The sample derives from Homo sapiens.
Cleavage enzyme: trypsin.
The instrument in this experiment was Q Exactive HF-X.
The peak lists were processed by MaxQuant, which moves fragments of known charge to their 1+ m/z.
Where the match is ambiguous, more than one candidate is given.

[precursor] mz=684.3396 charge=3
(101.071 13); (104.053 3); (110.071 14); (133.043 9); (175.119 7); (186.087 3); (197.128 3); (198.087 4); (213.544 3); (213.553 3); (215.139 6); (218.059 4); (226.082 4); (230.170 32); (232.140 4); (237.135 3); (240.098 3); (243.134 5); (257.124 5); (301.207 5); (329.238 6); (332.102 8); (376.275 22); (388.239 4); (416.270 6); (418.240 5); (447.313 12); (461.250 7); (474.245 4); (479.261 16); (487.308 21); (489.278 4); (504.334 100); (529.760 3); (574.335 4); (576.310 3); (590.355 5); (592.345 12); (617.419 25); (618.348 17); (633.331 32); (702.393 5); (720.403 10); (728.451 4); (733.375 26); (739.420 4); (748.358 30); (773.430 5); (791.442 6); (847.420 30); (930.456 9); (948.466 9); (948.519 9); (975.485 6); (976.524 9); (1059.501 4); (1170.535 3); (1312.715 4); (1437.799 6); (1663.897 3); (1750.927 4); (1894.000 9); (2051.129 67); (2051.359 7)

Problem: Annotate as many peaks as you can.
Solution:
* 175.119 = y1
* 232.140 = y2
* 418.240 = y4
* 489.278 = y5
* 576.310 = y6
* 633.331 = y7
* 748.358 = y8
* 975.485 = y10
* 329.238 = b1
* 416.270 = b2
* 487.308 = b3
* 618.348 = b4
* 733.375 = b5
* 847.420 = b6
* 948.466 = b7
* 930.456 = b7-18
* 1059.501 = b8-17
* 590.355 = a4
* 101.071 = imm Q
* 104.053 = imm M
* 230.170 = intact tag

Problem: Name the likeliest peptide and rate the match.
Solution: [TMT6plex]-VSAMDNTQQVDGSASVGR [high]